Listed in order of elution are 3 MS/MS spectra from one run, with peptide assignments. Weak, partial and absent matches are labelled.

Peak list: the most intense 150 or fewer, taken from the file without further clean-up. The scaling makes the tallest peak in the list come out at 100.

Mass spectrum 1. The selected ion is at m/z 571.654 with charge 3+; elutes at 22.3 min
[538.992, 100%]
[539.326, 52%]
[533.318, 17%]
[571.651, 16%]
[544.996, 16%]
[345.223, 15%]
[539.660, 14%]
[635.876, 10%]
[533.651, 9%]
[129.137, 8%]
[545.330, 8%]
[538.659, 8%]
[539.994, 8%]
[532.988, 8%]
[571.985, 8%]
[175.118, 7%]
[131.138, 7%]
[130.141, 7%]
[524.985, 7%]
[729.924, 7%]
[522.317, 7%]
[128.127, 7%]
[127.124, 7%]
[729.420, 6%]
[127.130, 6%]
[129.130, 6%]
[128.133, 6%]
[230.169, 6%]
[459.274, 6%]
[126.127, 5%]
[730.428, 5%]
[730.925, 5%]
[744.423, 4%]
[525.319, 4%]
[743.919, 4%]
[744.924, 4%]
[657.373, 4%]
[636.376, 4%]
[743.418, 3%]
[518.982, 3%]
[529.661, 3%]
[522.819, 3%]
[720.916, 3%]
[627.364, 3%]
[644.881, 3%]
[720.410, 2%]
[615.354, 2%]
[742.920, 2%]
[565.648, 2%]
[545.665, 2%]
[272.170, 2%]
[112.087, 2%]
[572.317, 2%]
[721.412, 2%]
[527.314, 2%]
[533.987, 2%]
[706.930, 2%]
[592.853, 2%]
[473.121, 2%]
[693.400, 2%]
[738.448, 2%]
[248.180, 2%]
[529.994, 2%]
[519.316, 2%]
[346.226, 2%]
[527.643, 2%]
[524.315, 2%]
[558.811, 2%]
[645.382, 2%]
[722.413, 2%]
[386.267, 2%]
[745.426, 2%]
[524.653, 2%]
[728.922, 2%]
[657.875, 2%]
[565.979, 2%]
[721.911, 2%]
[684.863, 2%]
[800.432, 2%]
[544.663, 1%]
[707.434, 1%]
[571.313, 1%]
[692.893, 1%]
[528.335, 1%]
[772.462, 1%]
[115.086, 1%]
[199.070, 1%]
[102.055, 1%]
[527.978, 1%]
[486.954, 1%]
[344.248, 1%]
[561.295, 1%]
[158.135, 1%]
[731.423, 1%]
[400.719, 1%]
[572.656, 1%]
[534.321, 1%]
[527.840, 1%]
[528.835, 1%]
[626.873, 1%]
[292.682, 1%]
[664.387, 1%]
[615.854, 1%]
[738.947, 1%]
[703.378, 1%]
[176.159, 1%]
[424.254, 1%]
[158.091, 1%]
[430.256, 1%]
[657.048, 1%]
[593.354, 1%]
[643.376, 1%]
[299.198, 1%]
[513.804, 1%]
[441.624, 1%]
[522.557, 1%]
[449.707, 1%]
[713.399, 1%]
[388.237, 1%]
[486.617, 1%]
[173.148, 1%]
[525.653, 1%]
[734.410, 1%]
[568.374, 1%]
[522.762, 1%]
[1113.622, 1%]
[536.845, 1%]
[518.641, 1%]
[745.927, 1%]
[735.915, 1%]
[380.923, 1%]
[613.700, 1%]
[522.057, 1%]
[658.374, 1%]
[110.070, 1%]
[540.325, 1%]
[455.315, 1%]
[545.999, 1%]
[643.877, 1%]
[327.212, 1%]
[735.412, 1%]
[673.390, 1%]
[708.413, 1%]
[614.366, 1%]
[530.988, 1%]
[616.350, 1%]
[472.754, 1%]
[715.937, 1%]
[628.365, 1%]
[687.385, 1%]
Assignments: 175.118 [y1]; 345.223 [y3]; 561.295 [y5]; 386.267 [b1]; 684.863 [b7++]; 158.091 [y1-NH3]; 327.212 [y3-H2O]; 558.811 [y8-H3PO4++]; 615.354 [y9-H3PO4++]; 568.374 [b3-H3PO4]; 527.840 [b5-H3PO4++]; 635.876 [b7-H3PO4++]; 664.387 [b8-H3PO4++]; 538.992 [parent-H3PO4+++]; 565.648 [parent-H2O+++]; 571.651 [parent+++]; 703.378 [int(K(+229.16)ETD)]; 102.055 [imm E]; 112.087 [imm R-NH3]; 230.169 [tag ion]; 126.127 [reporter]; 127.124 [reporter]; 127.130 [reporter]; 128.127 [reporter]; 128.133 [reporter]; 129.130 [reporter]; 129.137 [reporter]; 130.141 [reporter]; 131.138 [reporter]; 346.226 [y3 isotope]; 539.326 [parent-H3PO4+++ isotope]; 539.660 [parent-H3PO4+++ 2nd isotope]; 539.994 [parent-H3PO4+++ 3rd isotope]; 565.979 [parent-H2O+++ isotope]; 571.985 [parent+++ isotope]; 572.317 [parent+++ 2nd isotope]; 572.656 [parent+++ 3rd isotope]; 615.854 [y9-H3PO4++ isotope]; 616.350 [y9-H3PO4++ 2nd isotope]; 636.376 [b7-H3PO4++ isotope]
Candidate: (+229.16)-RLS(+79.97)K(+229.16)ETDGLR
ID confidence: almost certain, 98%

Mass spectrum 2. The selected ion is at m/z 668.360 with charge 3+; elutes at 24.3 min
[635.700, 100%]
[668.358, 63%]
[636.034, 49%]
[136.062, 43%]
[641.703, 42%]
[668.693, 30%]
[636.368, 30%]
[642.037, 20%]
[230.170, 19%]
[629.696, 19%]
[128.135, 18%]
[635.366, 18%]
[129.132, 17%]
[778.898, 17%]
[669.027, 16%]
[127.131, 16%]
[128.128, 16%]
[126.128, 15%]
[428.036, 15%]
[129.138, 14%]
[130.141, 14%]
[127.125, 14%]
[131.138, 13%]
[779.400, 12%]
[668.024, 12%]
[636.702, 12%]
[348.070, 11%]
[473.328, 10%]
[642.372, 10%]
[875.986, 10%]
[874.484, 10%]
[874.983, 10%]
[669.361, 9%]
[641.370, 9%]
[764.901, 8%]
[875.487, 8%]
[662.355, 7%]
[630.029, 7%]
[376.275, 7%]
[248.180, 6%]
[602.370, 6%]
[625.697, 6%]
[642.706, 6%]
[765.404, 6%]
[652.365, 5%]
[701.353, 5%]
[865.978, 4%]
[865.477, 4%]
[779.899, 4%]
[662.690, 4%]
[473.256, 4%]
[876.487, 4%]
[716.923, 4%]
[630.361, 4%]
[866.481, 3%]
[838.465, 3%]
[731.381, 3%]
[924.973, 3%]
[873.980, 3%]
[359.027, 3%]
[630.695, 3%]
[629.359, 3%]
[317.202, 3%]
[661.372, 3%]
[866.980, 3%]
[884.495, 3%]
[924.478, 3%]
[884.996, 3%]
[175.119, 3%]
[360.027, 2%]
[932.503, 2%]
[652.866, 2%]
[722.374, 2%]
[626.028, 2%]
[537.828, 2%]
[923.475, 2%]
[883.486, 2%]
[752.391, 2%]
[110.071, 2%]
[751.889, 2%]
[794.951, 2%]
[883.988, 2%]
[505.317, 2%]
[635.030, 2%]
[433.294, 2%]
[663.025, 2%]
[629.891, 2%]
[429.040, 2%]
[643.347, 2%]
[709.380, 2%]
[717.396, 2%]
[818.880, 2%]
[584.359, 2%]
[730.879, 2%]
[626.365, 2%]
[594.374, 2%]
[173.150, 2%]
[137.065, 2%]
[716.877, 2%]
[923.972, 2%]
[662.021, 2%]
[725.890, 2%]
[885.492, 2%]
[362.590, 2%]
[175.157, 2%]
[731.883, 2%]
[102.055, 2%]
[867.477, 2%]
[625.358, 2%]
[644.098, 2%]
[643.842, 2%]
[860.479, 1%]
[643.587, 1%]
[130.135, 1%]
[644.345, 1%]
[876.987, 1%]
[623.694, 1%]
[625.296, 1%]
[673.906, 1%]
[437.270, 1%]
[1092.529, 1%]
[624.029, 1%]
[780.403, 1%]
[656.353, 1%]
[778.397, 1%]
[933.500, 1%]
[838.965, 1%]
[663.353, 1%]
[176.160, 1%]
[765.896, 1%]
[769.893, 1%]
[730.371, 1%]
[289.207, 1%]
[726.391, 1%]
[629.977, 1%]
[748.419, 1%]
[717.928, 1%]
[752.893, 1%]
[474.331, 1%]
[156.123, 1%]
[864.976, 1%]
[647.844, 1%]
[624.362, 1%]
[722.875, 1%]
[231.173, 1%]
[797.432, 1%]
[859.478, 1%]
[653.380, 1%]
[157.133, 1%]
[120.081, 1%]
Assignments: 376.275 [y1]; 473.328 [y2]; 602.370 [y3]; 717.396 [y4]; 537.828 [y5++]; 594.374 [y6++]; 629.891 [y7++]; 716.923 [y9++]; 317.202 [b1]; 701.353 [b9++]; 584.359 [y3-H2O]; 794.951 [y11-H3PO4++]; 473.256 [b3-H3PO4]; 652.365 [b9-H3PO4++]; 289.207 [a1]; 635.700 [parent-H3PO4+++]; 662.355 [parent-H2O+++]; 668.358 [parent+++]; 102.055 [imm E]; 230.170 [tag ion]; 126.128 [reporter]; 127.125 [reporter]; 127.131 [reporter]; 128.128 [reporter]; 128.135 [reporter]; 129.132 [reporter]; 129.138 [reporter]; 130.135 [reporter]; 130.141 [reporter]; 131.138 [reporter]; 231.173 [tag ion isotope]; 474.331 [y2 isotope]; 636.034 [parent-H3PO4+++ isotope]; 636.368 [parent-H3PO4+++ 2nd isotope]; 636.702 [parent-H3PO4+++ 3rd isotope]; 652.866 [b9-H3PO4++ isotope]; 662.690 [parent-H2O+++ isotope]; 663.025 [parent-H2O+++ 2nd isotope]; 668.693 [parent+++ isotope]; 669.027 [parent+++ 2nd isotope]; 669.361 [parent+++ 3rd isotope]
Candidate: (+229.16)-SSS(+79.97)SSALK(+229.16)DEPK(+229.16)
ID confidence: about even, 50%
Not ruled out: (+229.16)-SS(+79.97)SSSALK(+229.16)DEPK(+229.16) - about even, 40%; (+229.16)-SSSSS(+79.97)ALK(+229.16)DEPK(+229.16) - less likely, 5%

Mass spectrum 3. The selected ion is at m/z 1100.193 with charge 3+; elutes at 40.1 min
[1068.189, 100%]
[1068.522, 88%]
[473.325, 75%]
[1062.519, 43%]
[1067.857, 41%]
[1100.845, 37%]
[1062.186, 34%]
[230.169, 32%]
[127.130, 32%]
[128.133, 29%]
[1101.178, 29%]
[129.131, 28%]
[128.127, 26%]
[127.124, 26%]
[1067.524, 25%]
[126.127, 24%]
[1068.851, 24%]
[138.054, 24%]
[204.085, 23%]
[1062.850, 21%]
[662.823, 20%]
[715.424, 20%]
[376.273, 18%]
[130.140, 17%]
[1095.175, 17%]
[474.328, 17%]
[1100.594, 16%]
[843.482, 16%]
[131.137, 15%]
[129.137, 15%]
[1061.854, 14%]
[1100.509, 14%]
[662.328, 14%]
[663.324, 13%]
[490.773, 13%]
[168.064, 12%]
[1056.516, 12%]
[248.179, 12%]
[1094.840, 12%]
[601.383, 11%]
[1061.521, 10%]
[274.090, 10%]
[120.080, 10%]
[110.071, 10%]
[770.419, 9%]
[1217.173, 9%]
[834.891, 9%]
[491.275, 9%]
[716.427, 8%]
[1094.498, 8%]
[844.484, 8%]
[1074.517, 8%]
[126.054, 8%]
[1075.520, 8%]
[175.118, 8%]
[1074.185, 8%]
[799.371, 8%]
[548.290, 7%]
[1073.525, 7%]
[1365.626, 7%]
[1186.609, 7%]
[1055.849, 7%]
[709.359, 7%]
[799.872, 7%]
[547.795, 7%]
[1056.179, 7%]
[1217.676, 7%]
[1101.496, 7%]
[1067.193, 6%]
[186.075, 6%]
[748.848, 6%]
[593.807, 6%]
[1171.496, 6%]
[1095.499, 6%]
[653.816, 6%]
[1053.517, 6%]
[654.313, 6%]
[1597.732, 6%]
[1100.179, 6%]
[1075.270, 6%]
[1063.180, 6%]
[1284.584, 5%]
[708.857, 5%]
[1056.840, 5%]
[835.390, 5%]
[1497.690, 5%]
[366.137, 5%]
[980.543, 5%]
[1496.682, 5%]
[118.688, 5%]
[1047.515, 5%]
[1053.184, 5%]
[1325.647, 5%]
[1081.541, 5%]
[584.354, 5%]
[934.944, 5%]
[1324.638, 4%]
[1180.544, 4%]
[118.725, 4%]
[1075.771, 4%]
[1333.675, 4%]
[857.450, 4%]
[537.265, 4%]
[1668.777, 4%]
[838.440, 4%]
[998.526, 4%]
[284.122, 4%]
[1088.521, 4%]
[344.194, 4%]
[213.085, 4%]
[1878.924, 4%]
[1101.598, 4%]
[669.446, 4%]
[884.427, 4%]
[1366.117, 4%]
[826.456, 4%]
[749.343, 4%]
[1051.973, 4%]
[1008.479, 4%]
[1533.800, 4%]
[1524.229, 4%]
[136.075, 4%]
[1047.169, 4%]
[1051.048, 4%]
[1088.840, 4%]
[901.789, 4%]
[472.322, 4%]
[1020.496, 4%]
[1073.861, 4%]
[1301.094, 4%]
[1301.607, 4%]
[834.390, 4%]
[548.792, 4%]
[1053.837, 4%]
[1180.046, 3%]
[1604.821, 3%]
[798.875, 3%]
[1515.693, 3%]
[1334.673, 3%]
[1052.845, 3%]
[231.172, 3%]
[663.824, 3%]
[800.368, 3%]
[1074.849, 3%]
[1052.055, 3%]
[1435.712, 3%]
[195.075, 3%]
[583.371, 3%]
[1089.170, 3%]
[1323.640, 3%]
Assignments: 376.273 [y1]; 473.325 [y2]; 601.383 [y3]; 715.424 [y4]; 843.482 [y5]; 980.543 [y6]; 490.773 [y6++]; 547.795 [y7++]; 1323.640 [y10]; 662.328 [y10++]; 798.875 [y13++]; 834.390 [y14++]; 1171.496 [b8]; 1284.584 [b9]; 583.371 [y3-H2O]; 584.354 [y3-NH3]; 826.456 [y5-NH3]; 653.816 [y10-NH3++]; 213.085 [b2-H2O]; 284.122 [b3-H2O]; 857.450 [b6-H3PO4]; 1073.525 [b8-H3PO4]; 537.265 [b8-H3PO4++]; 1186.609 [b9-H3PO4]; 593.807 [b9-H3PO4++]; 1333.675 [b10-H3PO4]; 1533.800 [b12-H3PO4]; 1604.821 [b13-H3PO4]; 1067.524 [parent-H3PO4+++]; 1100.179 [parent+++]; 110.071 [imm H]; 120.080 [imm F]; 230.169 [tag ion]; 126.127 [reporter]; 127.124 [reporter]; 127.130 [reporter]; 128.127 [reporter]; 128.133 [reporter]; 129.131 [reporter]; 129.137 [reporter]; 130.140 [reporter]; 131.137 [reporter]; 231.172 [tag ion isotope]; 474.328 [y2 isotope]; 491.275 [y6++ isotope]; 654.313 [y10-NH3++ isotope]; 716.427 [y4 isotope]; 844.484 [y5 isotope]; 1067.857 [parent-H3PO4+++ isotope]; 1068.189 [parent-H3PO4+++ 2nd isotope]; 1068.522 [parent-H3PO4+++ 3rd isotope]; 1100.509 [parent+++ isotope]; 1100.845 [parent+++ 2nd isotope]; 1101.178 [parent+++ 3rd isotope]; 1324.638 [y10 isotope]; 1325.647 [y10 2nd isotope]; 1334.673 [b10-H3PO4 isotope]
Candidate: (+42.01)-TSAES(+79.97)K(+229.16)SELFTVATGDGGDNHQNQPK(+229.16)
ID confidence: about even, 45%
Not ruled out: (+42.01)-TSAESK(+229.16)S(+79.97)ELFTVATGDGGDNHQNQPK(+229.16) - less likely, 30%; (+42.01)-T(+79.97)SAESK(+229.16)SELFTVATGDGGDNHQNQPK(+229.16) - less likely, 10%; (+42.01)-TS(+79.97)AESK(+229.16)SELFTVATGDGGDNHQNQPK(+229.16) - less likely, 10%

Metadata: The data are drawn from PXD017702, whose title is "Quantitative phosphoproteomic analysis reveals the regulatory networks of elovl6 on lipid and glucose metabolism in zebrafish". Source organism: Danio rerio. Experimental condition: material: liver; extract: IMAC phosphopeptide enrichment; tmt mix: wild type and elovl6 knockout livers. enzyme=trypsin. Note that the data were acquired on Q Exactive Plus with HCD fragmentation.